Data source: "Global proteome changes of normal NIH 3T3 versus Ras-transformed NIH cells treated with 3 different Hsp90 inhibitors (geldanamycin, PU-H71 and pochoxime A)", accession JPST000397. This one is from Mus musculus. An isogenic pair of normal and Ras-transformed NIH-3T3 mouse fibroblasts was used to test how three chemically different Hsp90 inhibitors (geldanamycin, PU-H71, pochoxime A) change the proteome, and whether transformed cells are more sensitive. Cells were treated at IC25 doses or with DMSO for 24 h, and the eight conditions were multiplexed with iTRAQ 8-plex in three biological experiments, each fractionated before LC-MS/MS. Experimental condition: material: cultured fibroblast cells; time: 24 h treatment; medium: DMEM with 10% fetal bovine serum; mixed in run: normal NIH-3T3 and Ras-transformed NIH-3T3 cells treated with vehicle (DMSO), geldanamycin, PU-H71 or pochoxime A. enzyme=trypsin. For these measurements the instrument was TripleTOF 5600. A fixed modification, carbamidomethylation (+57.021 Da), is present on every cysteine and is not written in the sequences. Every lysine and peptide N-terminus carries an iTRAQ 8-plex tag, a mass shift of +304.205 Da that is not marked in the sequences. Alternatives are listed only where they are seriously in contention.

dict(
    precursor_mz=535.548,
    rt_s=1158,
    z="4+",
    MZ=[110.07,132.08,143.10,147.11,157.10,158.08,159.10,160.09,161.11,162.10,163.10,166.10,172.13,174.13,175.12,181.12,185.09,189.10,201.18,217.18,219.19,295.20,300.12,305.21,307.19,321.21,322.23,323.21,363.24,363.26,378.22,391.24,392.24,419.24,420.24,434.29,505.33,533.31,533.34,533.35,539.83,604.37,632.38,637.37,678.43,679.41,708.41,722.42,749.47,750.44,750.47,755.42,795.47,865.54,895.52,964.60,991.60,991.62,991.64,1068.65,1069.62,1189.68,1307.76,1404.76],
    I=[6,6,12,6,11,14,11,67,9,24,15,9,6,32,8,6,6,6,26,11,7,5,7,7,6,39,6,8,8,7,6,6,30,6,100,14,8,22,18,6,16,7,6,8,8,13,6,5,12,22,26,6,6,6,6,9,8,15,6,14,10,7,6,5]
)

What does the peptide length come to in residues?
The peptide is 14 residues long.

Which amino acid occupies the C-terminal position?
R (arginine).

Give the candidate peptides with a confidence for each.
DIPSDTQSPVSTKR (prob. 0.99)

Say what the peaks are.
175.12 -> y(1) | 991.62 -> y(6) | 539.83 -> y(7)++ | 1307.76 -> y(9) | 755.42 -> y(11)++ | 420.24 -> b(1) | 533.31 -> b(2) | 1189.68 -> y(8)-NH3 | 1404.76 -> y(10)-H2O | 392.24 -> a(1) | 505.33 -> a(2) | 300.12 -> int(PSD) | 305.21 -> tag ion

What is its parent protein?
Myb-binding protein 1A (Mybbp1a, Q7TPV4), residues 1157 to 1170.

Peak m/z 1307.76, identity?
The peak at m/z 1307.76 is assigned to y(9), which represents the last 9 residues (TQSPVSTKR), charge 1+.